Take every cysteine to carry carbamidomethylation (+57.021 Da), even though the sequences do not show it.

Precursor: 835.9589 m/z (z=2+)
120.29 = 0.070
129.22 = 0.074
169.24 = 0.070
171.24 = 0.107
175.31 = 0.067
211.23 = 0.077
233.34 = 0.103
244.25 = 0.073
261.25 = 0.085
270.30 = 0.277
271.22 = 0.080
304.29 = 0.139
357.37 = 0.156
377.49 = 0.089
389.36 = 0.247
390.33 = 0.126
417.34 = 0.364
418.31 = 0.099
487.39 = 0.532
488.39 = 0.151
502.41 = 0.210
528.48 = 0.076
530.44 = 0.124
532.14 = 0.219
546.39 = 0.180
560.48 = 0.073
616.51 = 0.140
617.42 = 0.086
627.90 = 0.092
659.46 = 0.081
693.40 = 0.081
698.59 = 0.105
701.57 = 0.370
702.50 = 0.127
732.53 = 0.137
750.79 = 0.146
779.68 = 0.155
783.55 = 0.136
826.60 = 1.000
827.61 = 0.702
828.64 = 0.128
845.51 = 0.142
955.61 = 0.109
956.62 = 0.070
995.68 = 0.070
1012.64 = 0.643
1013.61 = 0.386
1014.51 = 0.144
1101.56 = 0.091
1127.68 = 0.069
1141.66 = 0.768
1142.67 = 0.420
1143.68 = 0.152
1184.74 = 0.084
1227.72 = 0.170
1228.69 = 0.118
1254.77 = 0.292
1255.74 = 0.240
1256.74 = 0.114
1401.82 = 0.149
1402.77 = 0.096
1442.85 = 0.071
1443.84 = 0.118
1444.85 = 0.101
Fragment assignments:
- 120.29: imm F
- 129.22: y1-H2O
- 171.24: b2
- 270.30: b3
- 389.36: a4
- 390.33: y3
- 417.34: b4
- 418.31: b4 M+1
- 487.39: y4
- 488.39: y4 M+1
- 502.41: a5
- 530.44: b5
- 616.51: y5
- 627.90: y11++
- 659.46: b6
- 701.57: y12++
- 779.68: y14++
- 826.60: y7
- 845.51: b8
- 955.61: y8
- 956.62: y8 M+1
- 995.68: y9-NH3
- 1012.64: y9
- 1013.61: y9 M+1
- 1141.66: y10
- 1142.67: y10 M+1
- 1184.74: b11
- 1254.77: y11
- 1255.74: y11 M+1
- 1401.82: y12
- 1402.77: y12 M+1
Shortlist:
#1 IGVFIEGEPIEPSRK, probability 0.99
Mods: none | Mass error: -0.4 ppm | Backbone bonds with an ion: 11 of 14 | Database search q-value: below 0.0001

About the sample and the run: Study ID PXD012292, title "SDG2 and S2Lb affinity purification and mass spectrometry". The sample originates from Arabidopsis thaliana. Affinity purification-mass spectrometry was used to identify proteins interacting with the Arabidopsis histone H3K4 methyltransferase SDG2 and the COMPASS-like subunit S2Lb. Immunoprecipitates from myc-SDG2 and S2Lb-GFP expressing seedlings were compared with wild-type seedling controls across biological replicates. Recorded for this sample: material: seedlings; time: 10 days old. Protease used: trypsin. Mass spectrometer used: Orbitrap Fusion. Expect fragment mass errors of up to 0.5 m/z.